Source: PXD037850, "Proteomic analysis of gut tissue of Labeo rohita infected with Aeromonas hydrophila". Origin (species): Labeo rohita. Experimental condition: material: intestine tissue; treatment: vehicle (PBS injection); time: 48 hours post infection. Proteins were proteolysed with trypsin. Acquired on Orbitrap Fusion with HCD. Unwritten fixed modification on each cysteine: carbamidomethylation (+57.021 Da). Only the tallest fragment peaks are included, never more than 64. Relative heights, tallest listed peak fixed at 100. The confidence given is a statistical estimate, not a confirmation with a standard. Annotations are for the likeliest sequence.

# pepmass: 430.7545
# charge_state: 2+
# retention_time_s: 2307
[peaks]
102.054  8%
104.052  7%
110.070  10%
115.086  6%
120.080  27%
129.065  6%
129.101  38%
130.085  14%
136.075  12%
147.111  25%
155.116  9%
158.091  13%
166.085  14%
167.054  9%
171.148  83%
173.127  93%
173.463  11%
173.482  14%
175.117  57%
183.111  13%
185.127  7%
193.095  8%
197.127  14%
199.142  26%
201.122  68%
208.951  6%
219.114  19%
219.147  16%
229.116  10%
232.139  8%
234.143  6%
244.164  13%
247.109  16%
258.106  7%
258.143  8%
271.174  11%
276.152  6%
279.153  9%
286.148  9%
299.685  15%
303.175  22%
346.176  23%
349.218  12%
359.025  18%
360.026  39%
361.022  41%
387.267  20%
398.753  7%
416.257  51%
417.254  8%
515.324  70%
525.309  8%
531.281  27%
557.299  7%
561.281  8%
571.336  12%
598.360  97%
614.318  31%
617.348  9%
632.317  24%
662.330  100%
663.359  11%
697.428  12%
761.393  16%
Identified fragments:
| m/z | ion |
|---|---|
| 598.360 | y6-CH4SO |
| 171.148 | a2 |
| 515.324 | y5 |
| 175.117 | y1 |
| 416.257 | y4 |
| 199.142 | b2 |
| 346.176 | b3 |
| 303.175 | y3 |
| 158.091 | y1-NH3 |
| 697.428 | y7-CH4SO |
| 286.148 | y3-NH3 |
| 232.139 | y2 |
| 104.052 | Imm-M |
| 398.753 | precursor-CH4SO^2+ |
Hits:
1. VVM(+15.99)VLAGR - confident
PTMs: oxidation on M3
Chemical formula: C37H69N11O10S
Mass error: -0.6 ppm
Share of listed intensity explained: 34%
Order not fixed by the main ion series: none